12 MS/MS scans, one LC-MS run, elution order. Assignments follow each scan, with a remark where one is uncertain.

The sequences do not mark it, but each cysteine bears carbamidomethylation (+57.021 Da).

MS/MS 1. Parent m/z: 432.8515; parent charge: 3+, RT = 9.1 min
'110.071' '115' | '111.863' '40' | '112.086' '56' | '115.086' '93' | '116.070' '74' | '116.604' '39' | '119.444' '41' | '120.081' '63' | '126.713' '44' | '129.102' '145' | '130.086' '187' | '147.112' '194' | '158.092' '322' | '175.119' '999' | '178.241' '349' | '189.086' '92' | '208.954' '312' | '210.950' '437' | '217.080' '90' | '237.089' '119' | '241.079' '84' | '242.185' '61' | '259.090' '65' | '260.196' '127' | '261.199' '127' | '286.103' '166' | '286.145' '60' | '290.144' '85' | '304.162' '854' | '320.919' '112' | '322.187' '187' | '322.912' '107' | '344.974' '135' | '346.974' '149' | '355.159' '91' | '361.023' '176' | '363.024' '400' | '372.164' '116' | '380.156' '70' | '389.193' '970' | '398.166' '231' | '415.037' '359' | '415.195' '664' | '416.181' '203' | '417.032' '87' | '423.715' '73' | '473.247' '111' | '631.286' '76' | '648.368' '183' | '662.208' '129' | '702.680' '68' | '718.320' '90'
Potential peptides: not identified

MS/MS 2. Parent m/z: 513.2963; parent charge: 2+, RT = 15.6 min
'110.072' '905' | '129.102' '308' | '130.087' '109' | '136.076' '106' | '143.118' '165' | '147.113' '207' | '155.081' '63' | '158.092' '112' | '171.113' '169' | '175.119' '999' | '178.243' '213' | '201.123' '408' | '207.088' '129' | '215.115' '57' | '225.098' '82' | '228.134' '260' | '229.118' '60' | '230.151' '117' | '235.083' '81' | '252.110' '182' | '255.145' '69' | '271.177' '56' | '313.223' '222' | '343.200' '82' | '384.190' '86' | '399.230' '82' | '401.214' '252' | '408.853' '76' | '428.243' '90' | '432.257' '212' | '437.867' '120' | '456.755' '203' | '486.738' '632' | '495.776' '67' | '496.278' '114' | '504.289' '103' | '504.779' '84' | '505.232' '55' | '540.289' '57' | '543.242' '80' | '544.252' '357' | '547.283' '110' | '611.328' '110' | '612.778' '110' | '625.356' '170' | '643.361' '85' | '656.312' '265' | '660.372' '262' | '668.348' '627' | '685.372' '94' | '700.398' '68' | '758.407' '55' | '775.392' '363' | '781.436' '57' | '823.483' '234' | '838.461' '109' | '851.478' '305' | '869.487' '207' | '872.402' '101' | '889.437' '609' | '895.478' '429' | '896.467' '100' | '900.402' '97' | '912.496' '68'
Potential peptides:
* LGGIGARPER (90%)
Modified residues: none
Peaks accounted for:
'110.072' '905' = unassigned | '129.102' '308' = unassigned | '130.087' '109' = unassigned | '136.076' '106' = unassigned | '143.118' '165' = a2 | '147.113' '207' = unassigned | '155.081' '63' = unassigned | '158.092' '112' = y1-NH3 | '171.113' '169' = b2 | '175.119' '999' = y1 | '178.243' '213' = unassigned | '201.123' '408' = unassigned | '207.088' '129' = unassigned | '215.115' '57' = unassigned | '225.098' '82' = unassigned | '228.134' '260' = b3 | '229.118' '60' = unassigned | '230.151' '117' = unassigned | '235.083' '81' = unassigned | '252.110' '182' = unassigned | '255.145' '69' = unassigned | '271.177' '56' = unassigned | '313.223' '222' = unassigned | '343.200' '82' = unassigned | '384.190' '86' = y3-NH3 | '399.230' '82' = unassigned | '401.214' '252' = y3 | '408.853' '76' = unassigned | '428.243' '90' = y8 2+ | '432.257' '212' = unassigned | '437.867' '120' = unassigned | '456.755' '203' = y9 2+ | '486.738' '632' = unassigned | '495.776' '67' = unassigned | '496.278' '114' = unassigned | '504.289' '103' = precursor-H2O 2+ | '504.779' '84' = precursor-NH3 2+ | '505.232' '55' = unassigned | '540.289' '57' = y4-NH3 | '543.242' '80' = unassigned | '544.252' '357' = unassigned | '547.283' '110' = unassigned | '611.328' '110' = y5-NH3 | '612.778' '110' = unassigned | '625.356' '170' = unassigned | '643.361' '85' = unassigned | '656.312' '265' = unassigned | '660.372' '262' = unassigned | '668.348' '627' = y6-NH3 | '685.372' '94' = y6 | '700.398' '68' = unassigned | '758.407' '55' = unassigned | '775.392' '363' = unassigned | '781.436' '57' = y7-NH3 | '823.483' '234' = a9 | '838.461' '109' = y8-NH3 | '851.478' '305' = b9 | '869.487' '207' = unassigned | '872.402' '101' = unassigned | '889.437' '609' = unassigned | '895.478' '429' = y9-NH3 | '896.467' '100' = unassigned | '900.402' '97' = unassigned | '912.496' '68' = y9
Another precursor seems to contribute: HNDLDTVGR/2 at m/z 513.75, with b2 252.110, y4 432.257, y5 547.283, y6 660.372, y7 775.392, y8 889.437

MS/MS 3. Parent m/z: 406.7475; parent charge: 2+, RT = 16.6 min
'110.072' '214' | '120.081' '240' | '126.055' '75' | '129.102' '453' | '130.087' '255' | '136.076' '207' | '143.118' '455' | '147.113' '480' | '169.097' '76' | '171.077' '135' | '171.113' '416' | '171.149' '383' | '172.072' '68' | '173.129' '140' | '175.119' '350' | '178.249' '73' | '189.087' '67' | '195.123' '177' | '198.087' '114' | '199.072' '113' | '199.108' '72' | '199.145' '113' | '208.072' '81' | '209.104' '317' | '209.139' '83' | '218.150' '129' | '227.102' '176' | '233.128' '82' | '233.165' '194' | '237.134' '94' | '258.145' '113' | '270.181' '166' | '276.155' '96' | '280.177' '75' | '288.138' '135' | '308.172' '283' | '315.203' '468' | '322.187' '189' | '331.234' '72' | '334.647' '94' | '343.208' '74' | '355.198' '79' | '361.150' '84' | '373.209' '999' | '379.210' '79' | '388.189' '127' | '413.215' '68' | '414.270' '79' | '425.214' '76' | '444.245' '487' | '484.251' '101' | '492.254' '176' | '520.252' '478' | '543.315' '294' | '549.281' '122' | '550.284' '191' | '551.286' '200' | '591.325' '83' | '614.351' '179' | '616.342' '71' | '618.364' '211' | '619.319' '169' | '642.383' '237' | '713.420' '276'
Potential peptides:
* VAVVAPEK (98%)
Modified residues: none
Peaks accounted for:
'110.072' '214' = unassigned | '120.081' '240' = unassigned | '126.055' '75' = unassigned | '129.102' '453' = y1-H2O | '130.087' '255' = y1-NH3 | '136.076' '207' = unassigned | '143.118' '455' = a2 | '147.113' '480' = y1 | '169.097' '76' = unassigned | '171.077' '135' = unassigned | '171.113' '416' = b2 | '171.149' '383' = unassigned | '172.072' '68' = unassigned | '173.129' '140' = unassigned | '175.119' '350' = unassigned | '178.249' '73' = unassigned | '189.087' '67' = unassigned | '195.123' '177' = unassigned | '198.087' '114' = unassigned | '199.072' '113' = unassigned | '199.108' '72' = unassigned | '199.145' '113' = unassigned | '208.072' '81' = unassigned | '209.104' '317' = unassigned | '209.139' '83' = unassigned | '218.150' '129' = unassigned | '227.102' '176' = unassigned | '233.128' '82' = unassigned | '233.165' '194' = unassigned | '237.134' '94' = unassigned | '258.145' '113' = y2-H2O | '270.181' '166' = b3 | '276.155' '96' = y2 | '280.177' '75' = unassigned | '288.138' '135' = unassigned | '308.172' '283' = unassigned | '315.203' '468' = unassigned | '322.187' '189' = unassigned | '331.234' '72' = unassigned | '334.647' '94' = unassigned | '343.208' '74' = unassigned | '355.198' '79' = y3-H2O | '361.150' '84' = unassigned | '373.209' '999' = y3 | '379.210' '79' = unassigned | '388.189' '127' = unassigned | '413.215' '68' = unassigned | '414.270' '79' = unassigned | '425.214' '76' = unassigned | '444.245' '487' = y4 | '484.251' '101' = unassigned | '492.254' '176' = unassigned | '520.252' '478' = unassigned | '543.315' '294' = y5 | '549.281' '122' = unassigned | '550.284' '191' = unassigned | '551.286' '200' = unassigned | '591.325' '83' = unassigned | '614.351' '179' = unassigned | '616.342' '71' = unassigned | '618.364' '211' = unassigned | '619.319' '169' = unassigned | '642.383' '237' = y6 | '713.420' '276' = y7

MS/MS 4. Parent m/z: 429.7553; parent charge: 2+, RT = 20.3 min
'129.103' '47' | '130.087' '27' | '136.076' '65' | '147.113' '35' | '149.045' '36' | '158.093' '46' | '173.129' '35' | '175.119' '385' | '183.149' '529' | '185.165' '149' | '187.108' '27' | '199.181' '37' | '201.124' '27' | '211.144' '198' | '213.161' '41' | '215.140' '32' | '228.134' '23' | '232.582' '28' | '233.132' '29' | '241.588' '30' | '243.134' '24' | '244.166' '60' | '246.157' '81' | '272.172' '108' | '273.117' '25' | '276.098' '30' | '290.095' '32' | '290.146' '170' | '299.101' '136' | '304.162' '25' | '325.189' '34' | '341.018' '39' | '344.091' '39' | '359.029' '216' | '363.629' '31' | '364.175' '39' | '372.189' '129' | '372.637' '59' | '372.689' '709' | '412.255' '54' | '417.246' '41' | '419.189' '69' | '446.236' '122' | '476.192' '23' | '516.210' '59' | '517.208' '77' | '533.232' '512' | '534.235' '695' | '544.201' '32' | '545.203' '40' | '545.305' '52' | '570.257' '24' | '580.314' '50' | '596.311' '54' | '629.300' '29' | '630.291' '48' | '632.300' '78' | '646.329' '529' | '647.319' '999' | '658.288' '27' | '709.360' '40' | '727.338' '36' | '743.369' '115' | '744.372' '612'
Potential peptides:
* LVTVAEAR (65%)
* another sequence or form (35%)
Peaks accounted for:
'129.103' '47' = unassigned | '130.087' '27' = unassigned | '136.076' '65' = unassigned | '147.113' '35' = unassigned | '149.045' '36' = unassigned | '158.093' '46' = y1-NH3 | '173.129' '35' = unassigned | '175.119' '385' = y1 | '183.149' '529' = unassigned | '185.165' '149' = a2 | '187.108' '27' = unassigned | '199.181' '37' = unassigned | '201.124' '27' = unassigned | '211.144' '198' = unassigned | '213.161' '41' = b2 | '215.140' '32' = unassigned | '228.134' '23' = unassigned | '232.582' '28' = unassigned | '233.132' '29' = unassigned | '241.588' '30' = unassigned | '243.134' '24' = unassigned | '244.166' '60' = unassigned | '246.157' '81' = y2 | '272.172' '108' = unassigned | '273.117' '25' = unassigned | '276.098' '30' = unassigned | '290.095' '32' = unassigned | '290.146' '170' = unassigned | '299.101' '136' = unassigned | '304.162' '25' = unassigned | '325.189' '34' = unassigned | '341.018' '39' = unassigned | '344.091' '39' = unassigned | '359.029' '216' = unassigned | '363.629' '31' = unassigned | '364.175' '39' = unassigned | '372.189' '129' = unassigned | '372.637' '59' = unassigned | '372.689' '709' = unassigned | '412.255' '54' = unassigned | '417.246' '41' = unassigned | '419.189' '69' = unassigned | '446.236' '122' = y4 | '476.192' '23' = unassigned | '516.210' '59' = unassigned | '517.208' '77' = unassigned | '533.232' '512' = unassigned | '534.235' '695' = unassigned | '544.201' '32' = unassigned | '545.203' '40' = unassigned | '545.305' '52' = y5 | '570.257' '24' = unassigned | '580.314' '50' = unassigned | '596.311' '54' = unassigned | '629.300' '29' = unassigned | '630.291' '48' = unassigned | '632.300' '78' = unassigned | '646.329' '529' = unassigned | '647.319' '999' = unassigned | '658.288' '27' = unassigned | '709.360' '40' = unassigned | '727.338' '36' = unassigned | '743.369' '115' = unassigned | '744.372' '612' = unassigned

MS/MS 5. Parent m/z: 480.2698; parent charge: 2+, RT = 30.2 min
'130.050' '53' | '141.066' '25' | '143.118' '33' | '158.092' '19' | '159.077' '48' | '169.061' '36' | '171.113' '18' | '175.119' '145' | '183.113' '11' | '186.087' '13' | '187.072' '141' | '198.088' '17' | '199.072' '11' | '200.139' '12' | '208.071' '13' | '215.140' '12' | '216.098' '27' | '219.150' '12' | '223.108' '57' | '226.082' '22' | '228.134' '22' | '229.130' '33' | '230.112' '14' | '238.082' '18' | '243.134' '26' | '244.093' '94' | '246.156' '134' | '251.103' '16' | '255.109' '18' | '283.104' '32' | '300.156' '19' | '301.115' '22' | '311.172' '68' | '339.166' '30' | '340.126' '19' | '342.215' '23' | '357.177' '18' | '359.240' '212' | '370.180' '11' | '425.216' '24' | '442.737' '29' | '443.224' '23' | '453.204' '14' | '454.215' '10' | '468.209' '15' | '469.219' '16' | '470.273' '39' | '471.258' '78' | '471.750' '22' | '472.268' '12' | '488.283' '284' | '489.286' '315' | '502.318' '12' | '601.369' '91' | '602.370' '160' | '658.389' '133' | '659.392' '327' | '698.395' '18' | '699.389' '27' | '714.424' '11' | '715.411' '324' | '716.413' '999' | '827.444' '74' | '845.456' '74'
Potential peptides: no peptide assigned
Several fragments fit a peptide of similar m/z: GGEGGLELAR/2 at m/z 479.75, with y1 175.119, b3 244.093, y2 246.156, b4 301.115, y3 359.240, y4 488.283, y5 601.369, y6 658.389, y7 715.411

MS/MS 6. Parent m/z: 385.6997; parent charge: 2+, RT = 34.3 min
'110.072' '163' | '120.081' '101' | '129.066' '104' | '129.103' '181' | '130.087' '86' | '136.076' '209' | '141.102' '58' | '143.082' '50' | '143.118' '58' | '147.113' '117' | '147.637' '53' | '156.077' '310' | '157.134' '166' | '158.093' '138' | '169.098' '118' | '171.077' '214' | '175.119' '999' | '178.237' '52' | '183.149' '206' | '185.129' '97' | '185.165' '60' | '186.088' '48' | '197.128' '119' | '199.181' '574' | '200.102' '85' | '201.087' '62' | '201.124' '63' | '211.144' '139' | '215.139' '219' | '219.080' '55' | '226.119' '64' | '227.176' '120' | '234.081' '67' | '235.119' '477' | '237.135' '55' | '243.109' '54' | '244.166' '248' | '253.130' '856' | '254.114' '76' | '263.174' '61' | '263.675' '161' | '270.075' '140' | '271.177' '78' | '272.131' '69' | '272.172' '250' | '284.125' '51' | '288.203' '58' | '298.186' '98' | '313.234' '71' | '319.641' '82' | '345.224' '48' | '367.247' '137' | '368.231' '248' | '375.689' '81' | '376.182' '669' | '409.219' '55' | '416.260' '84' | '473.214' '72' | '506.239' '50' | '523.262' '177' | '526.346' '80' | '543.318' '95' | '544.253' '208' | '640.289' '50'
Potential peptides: unassigned

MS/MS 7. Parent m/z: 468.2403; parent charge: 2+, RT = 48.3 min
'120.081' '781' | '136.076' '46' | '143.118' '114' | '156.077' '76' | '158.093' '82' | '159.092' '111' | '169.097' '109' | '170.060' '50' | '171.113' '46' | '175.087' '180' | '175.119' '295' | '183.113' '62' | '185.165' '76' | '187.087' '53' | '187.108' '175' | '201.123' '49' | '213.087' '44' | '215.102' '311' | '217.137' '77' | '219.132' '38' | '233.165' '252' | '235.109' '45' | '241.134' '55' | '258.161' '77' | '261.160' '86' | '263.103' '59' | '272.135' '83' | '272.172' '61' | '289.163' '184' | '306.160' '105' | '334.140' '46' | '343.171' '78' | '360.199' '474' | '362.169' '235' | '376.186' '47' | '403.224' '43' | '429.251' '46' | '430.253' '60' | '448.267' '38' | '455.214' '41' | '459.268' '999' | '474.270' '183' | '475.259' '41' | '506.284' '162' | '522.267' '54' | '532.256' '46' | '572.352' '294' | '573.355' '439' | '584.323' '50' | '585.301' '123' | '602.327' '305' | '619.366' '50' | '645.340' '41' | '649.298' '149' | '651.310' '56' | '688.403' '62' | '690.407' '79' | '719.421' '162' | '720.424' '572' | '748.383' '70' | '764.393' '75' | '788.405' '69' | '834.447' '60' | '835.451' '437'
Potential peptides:
* FWQAIDR (95%)
Modified residues: none
Peaks accounted for:
'120.081' '781' = F immonium | '136.076' '46' = unassigned | '143.118' '114' = unassigned | '156.077' '76' = unassigned | '158.093' '82' = y1-NH3 | '159.092' '111' = W immonium | '169.097' '109' = unassigned | '170.060' '50' = unassigned | '171.113' '46' = unassigned | '175.087' '180' = unassigned | '175.119' '295' = y1 | '183.113' '62' = unassigned | '185.165' '76' = unassigned | '187.087' '53' = unassigned | '187.108' '175' = unassigned | '201.123' '49' = unassigned | '213.087' '44' = unassigned | '215.102' '311' = unassigned | '217.137' '77' = unassigned | '219.132' '38' = unassigned | '233.165' '252' = unassigned | '235.109' '45' = unassigned | '241.134' '55' = unassigned | '258.161' '77' = unassigned | '261.160' '86' = unassigned | '263.103' '59' = unassigned | '272.135' '83' = y2-H2O | '272.172' '61' = unassigned | '289.163' '184' = unassigned | '306.160' '105' = a2 | '334.140' '46' = unassigned | '343.171' '78' = unassigned | '360.199' '474' = unassigned | '362.169' '235' = unassigned | '376.186' '47' = unassigned | '403.224' '43' = unassigned | '429.251' '46' = unassigned | '430.253' '60' = unassigned | '448.267' '38' = unassigned | '455.214' '41' = unassigned | '459.268' '999' = unassigned | '474.270' '183' = y4 | '475.259' '41' = unassigned | '506.284' '162' = unassigned | '522.267' '54' = unassigned | '532.256' '46' = unassigned | '572.352' '294' = unassigned | '573.355' '439' = unassigned | '584.323' '50' = unassigned | '585.301' '123' = y5-NH3 | '602.327' '305' = y5 | '619.366' '50' = unassigned | '645.340' '41' = unassigned | '649.298' '149' = unassigned | '651.310' '56' = unassigned | '688.403' '62' = unassigned | '690.407' '79' = unassigned | '719.421' '162' = unassigned | '720.424' '572' = unassigned | '748.383' '70' = unassigned | '764.393' '75' = unassigned | '788.405' '69' = y6 | '834.447' '60' = unassigned | '835.451' '437' = unassigned
Another precursor seems to contribute: VDFIVAGGR/2 at m/z 467.26, with b2 215.102, y3 289.163, y4 360.199, b3 362.169, y5 459.268, b4 475.259, y6 572.352, y7 719.421, y8 834.447

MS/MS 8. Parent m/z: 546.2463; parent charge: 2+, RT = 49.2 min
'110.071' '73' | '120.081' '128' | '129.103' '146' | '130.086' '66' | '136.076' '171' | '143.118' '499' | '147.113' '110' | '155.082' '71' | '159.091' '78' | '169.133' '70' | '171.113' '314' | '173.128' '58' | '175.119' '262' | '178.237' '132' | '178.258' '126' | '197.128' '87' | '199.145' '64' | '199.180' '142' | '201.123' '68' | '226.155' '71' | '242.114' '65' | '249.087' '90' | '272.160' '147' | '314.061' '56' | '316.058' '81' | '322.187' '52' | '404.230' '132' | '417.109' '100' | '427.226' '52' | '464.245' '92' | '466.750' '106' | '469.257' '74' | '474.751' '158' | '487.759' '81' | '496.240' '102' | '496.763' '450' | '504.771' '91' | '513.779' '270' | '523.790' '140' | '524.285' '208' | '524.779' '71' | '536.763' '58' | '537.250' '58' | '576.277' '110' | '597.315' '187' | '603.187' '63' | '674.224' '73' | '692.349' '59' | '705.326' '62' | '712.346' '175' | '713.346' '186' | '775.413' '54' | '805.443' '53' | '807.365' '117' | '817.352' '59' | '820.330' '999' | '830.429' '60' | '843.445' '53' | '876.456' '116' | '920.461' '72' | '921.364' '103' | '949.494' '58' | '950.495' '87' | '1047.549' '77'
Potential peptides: unknown

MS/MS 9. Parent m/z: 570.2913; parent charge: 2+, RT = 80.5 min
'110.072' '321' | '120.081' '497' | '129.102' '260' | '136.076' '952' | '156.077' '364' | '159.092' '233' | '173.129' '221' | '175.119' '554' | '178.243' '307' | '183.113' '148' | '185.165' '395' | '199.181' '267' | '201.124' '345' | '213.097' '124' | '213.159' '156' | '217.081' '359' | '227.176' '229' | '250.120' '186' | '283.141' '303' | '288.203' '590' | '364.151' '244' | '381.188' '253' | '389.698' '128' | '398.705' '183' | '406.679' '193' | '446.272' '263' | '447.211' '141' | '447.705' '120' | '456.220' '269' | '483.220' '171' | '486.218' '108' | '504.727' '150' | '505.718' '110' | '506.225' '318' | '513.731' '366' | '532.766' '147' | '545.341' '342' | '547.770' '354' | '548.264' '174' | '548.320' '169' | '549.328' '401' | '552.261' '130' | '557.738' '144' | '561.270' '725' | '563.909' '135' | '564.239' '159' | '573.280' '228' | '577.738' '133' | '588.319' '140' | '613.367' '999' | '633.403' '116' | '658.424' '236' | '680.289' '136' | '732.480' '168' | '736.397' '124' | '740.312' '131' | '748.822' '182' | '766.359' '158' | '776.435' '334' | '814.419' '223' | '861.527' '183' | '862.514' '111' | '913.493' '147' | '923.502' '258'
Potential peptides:
* TDFYPLDIR (75%)
* another sequence or form (25%)
Peaks accounted for:
'110.072' '321' = unassigned | '120.081' '497' = F immonium | '129.102' '260' = unassigned | '136.076' '952' = Y immonium | '156.077' '364' = unassigned | '159.092' '233' = unassigned | '173.129' '221' = unassigned | '175.119' '554' = y1 | '178.243' '307' = unassigned | '183.113' '148' = unassigned | '185.165' '395' = unassigned | '199.181' '267' = unassigned | '201.124' '345' = unassigned | '213.097' '124' = unassigned | '213.159' '156' = unassigned | '217.081' '359' = b2 | '227.176' '229' = unassigned | '250.120' '186' = unassigned | '283.141' '303' = unassigned | '288.203' '590' = y2 | '364.151' '244' = b3 | '381.188' '253' = unassigned | '389.698' '128' = unassigned | '398.705' '183' = unassigned | '406.679' '193' = unassigned | '446.272' '263' = unassigned | '447.211' '141' = unassigned | '447.705' '120' = unassigned | '456.220' '269' = unassigned | '483.220' '171' = unassigned | '486.218' '108' = unassigned | '504.727' '150' = unassigned | '505.718' '110' = unassigned | '506.225' '318' = unassigned | '513.731' '366' = unassigned | '532.766' '147' = unassigned | '545.341' '342' = unassigned | '547.770' '354' = unassigned | '548.264' '174' = unassigned | '548.320' '169' = unassigned | '549.328' '401' = unassigned | '552.261' '130' = unassigned | '557.738' '144' = unassigned | '561.270' '725' = unassigned | '563.909' '135' = unassigned | '564.239' '159' = unassigned | '573.280' '228' = unassigned | '577.738' '133' = unassigned | '588.319' '140' = unassigned | '613.367' '999' = y5 | '633.403' '116' = unassigned | '658.424' '236' = unassigned | '680.289' '136' = unassigned | '732.480' '168' = unassigned | '736.397' '124' = unassigned | '740.312' '131' = unassigned | '748.822' '182' = unassigned | '766.359' '158' = unassigned | '776.435' '334' = y6 | '814.419' '223' = unassigned | '861.527' '183' = unassigned | '862.514' '111' = unassigned | '913.493' '147' = unassigned | '923.502' '258' = y7

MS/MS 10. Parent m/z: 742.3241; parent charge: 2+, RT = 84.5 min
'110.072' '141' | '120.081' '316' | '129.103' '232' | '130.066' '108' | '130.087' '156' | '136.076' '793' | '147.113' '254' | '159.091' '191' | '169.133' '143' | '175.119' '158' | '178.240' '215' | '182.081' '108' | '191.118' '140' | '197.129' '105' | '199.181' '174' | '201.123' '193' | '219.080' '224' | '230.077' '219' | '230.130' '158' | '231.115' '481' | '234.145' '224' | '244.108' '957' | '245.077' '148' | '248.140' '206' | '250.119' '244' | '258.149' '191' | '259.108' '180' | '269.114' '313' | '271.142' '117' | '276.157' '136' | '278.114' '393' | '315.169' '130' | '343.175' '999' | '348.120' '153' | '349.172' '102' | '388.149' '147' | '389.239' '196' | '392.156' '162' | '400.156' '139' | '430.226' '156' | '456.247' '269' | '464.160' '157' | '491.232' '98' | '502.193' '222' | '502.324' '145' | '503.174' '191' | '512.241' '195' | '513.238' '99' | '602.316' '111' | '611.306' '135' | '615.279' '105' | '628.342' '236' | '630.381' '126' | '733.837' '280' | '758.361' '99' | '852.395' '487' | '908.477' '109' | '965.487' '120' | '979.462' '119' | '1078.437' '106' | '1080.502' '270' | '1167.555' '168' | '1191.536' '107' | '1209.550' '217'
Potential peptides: no reliable match

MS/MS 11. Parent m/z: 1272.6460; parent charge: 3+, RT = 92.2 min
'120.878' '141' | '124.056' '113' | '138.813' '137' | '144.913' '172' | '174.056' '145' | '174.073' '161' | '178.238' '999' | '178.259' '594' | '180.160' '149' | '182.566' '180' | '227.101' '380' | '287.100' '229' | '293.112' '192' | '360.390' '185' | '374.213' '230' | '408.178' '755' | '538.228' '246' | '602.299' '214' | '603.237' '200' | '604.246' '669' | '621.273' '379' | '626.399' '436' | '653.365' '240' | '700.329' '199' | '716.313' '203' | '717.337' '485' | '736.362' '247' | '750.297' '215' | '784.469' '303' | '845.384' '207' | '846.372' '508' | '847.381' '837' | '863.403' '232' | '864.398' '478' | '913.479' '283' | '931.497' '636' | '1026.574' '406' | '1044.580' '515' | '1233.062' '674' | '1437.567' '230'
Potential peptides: not identified

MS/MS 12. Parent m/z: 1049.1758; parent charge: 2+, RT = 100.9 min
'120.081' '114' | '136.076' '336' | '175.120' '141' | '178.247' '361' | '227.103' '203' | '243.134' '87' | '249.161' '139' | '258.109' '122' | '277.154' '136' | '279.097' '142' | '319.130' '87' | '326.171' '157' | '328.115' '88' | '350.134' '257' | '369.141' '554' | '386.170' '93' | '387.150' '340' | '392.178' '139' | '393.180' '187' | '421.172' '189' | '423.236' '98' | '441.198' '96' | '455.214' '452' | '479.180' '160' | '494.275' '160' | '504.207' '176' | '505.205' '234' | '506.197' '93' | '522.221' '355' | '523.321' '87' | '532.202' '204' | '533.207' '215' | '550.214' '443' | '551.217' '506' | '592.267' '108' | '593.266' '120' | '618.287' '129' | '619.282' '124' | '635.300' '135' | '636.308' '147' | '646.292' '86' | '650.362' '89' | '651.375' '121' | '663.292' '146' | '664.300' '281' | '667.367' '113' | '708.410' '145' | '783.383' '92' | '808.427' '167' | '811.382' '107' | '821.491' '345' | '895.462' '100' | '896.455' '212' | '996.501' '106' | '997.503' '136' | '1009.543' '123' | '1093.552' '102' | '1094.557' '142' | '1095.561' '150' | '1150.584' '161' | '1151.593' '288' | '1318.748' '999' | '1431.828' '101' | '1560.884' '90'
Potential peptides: no reliable match
Several fragments fit a peptide of similar m/z: IPDDLGTAVNVQTMAFGNM(+15.99)GPTSGTGVAFTR/3 at m/z 1047.84, with y1 175.120, b3 326.171, y3 423.236, b4 441.198, y4 494.275, y6 650.362, b8 783.383, y8 808.427, y9 895.462, b10 996.501, b11 1095.561, y12 1150.584

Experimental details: The sample analysed here came from Moorella thermoacetica ATCC 39073. Experimental condition: strain: ATCC 39073. The digestion used trypsin. The instrument was Orbitrap Fusion Lumos, and the fragmentation method was HCD.